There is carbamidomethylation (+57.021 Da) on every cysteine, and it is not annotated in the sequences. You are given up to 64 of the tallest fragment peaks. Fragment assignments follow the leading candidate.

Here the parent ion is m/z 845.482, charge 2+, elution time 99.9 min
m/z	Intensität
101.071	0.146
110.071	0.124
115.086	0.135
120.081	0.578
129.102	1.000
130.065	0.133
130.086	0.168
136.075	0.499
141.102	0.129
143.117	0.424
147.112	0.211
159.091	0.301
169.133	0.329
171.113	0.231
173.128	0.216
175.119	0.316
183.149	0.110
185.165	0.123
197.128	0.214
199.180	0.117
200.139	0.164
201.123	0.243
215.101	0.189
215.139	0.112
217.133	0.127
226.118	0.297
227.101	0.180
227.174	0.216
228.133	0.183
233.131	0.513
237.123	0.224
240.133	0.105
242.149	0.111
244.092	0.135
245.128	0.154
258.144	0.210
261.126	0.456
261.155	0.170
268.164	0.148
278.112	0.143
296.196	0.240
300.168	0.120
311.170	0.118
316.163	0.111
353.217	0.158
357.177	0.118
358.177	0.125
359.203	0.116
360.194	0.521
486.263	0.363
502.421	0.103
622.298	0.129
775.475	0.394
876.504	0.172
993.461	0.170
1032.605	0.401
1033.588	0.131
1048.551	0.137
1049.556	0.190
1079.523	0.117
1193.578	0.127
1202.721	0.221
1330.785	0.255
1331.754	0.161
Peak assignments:
  147.11 y1 +K
  775.48 y7
  876.50 y8 +T
  1032.61 y10 +GV
  1202.72 y12 +GI
  1330.79 y14 +GA
  261.13 b2 +M[Oxidation]L
  360.19 b3 +V
  129.10 y1-H2O
  130.09 y1-NH3
  197.13 b2-CH4SO
  296.20 b3-CH4SO
  353.22 b4-CH4SO
  233.13 a2
  228.13 internal VGA
  240.13 internal GVT-H2O
  242.15 internal AGI
  258.14 internal GVT
  316.16 internal PFA
  120.08 Imm-F
Peptide: M[Oxidation]LVGAGIGVTPFASILK
Confidence: 90%
Modified residues: oxidation on M1; Formula: C78H132N18O21S; Calculated mass: 1688.9535 Da; Taxon: Homo sapiens; Specificity: one end was not made by the enzyme; Residues whose order the peaks leave open: M1-L2, G4-A5, G6-I7, G8-V9, P11-L16

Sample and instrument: Species listed for the study: Mycobacterium tuberculosis and Homo sapiens. Proteomic survey of sputum and blood plasma from people with active tuberculosis, latent tuberculosis and healthy individuals, aiming to find biomarkers that distinguish infection outcomes. Conditions of this sample: extract: FASP tryptic digest. Enzyme used for proteolysis: trypsin. Fragmentation: HCD; instrument: Q Exactive.